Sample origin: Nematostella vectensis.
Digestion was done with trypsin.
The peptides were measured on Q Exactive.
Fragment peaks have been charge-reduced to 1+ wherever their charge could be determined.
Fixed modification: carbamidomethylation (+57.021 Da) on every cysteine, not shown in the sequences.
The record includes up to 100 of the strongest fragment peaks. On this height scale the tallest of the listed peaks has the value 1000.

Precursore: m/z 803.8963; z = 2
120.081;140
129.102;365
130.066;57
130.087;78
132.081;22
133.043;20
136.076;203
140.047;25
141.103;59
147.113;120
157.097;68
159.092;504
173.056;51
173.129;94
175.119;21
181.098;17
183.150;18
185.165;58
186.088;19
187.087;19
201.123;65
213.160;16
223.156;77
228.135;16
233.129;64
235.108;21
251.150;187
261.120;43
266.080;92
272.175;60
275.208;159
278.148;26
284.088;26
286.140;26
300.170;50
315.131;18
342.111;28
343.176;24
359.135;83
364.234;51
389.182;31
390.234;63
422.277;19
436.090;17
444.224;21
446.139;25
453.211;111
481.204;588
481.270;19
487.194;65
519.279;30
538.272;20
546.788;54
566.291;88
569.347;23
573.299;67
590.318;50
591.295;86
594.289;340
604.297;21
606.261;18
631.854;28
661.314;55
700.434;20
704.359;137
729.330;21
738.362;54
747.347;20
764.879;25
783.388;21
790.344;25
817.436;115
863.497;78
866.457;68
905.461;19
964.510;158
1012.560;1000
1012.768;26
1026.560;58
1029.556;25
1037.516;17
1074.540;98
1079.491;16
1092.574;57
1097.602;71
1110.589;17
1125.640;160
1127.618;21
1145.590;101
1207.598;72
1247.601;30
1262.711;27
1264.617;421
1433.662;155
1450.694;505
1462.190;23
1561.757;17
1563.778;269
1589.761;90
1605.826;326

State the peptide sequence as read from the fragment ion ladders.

The neutral mass of the precursor (m/z 803.8963, 2+) is 1605.778 Da.

y series (read from the C-terminus; start 19.018, water plus a proton):
y1 147.113: +128.095 = K
y2 275.208: +128.095 = K
y3 390.234: +115.026 = D
y4 519.279: +129.045 = E
y5 590.318: +71.039 = A
y6 704.359: +114.041 = N
y7 817.436: +113.077 = L/I
y8 964.510: +147.074 = F
y9 1092.574: +128.064 = Q
y10 1207.598: +115.024 = D
y11 1264.617: +57.019 = G
y12 1450.694: +186.077 = W
Gap between the last y ion and the whole peptide (MH+): 156.09 = a gap that fits R, or G + V (order open)

The b-ion series, read from the N-terminus, with a start of 1.007 (one proton):
b? 157.097: +156.090 = a gap that fits R, or G + V (order open)
b? 343.176: +186.079 = W
b? 790.344: +447.168 = a gap, not read here

Together the steps give [156.090]WGDQFLNAEDKK, with each open stretch written as its mass. I and L are not distinguished.

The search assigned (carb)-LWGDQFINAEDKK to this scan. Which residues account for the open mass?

(carb)-L weighs 156.090, for the gap of 156.090.
Calculated mass 1605.779 Da; observed 1605.778 Da.

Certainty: probable
Peaks accounted for:
ion	m/z
Imm-F	120.081
a1	129.102
y1-NH3	130.087
y1	147.113
b1	157.097
Imm-W	159.092
y2	275.208
internal NAE	315.131
b2	343.176
internal WGD	359.135
y3	390.234
internal WGDQ	487.194
y4	519.279
y9-NH3++	538.272
y9++	546.788
y5	590.318
y10++	604.297
y6	704.359
b6	790.344
y7	817.436
y8	964.510
y9	1092.574
y10	1207.598
y11-NH3	1247.601
y11	1264.617
y12-NH3	1433.662
y12	1450.694